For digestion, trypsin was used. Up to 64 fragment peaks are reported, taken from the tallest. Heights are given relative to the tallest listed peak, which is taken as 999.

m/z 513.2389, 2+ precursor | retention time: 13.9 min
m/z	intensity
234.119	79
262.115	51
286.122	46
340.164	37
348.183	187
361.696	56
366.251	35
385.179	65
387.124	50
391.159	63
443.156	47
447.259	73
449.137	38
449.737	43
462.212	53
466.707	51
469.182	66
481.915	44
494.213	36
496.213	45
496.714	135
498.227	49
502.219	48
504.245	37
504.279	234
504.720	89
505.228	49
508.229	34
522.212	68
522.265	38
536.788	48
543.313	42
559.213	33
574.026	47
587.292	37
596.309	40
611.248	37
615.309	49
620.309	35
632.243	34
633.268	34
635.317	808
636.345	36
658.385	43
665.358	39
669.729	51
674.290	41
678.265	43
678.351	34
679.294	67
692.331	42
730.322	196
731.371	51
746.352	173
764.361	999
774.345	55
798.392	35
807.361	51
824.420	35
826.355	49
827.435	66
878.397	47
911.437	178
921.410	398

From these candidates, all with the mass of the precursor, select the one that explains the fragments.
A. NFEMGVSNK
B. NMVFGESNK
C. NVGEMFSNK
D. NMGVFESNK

A, NFEMGVSNK. b and y ions matched: 9 for A, 2 for B, 2 for C and 2 for D.

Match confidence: 0.99
Marked peaks: y3 at 348.183; y4 at 447.259; y5 at 504.279; y6 at 635.317; y7 at 764.361; y8 at 911.437; b2 at 262.115; b3 at 391.159; b4 at 522.212; y7-H2O at 746.352; p-NH3(2+) at 504.720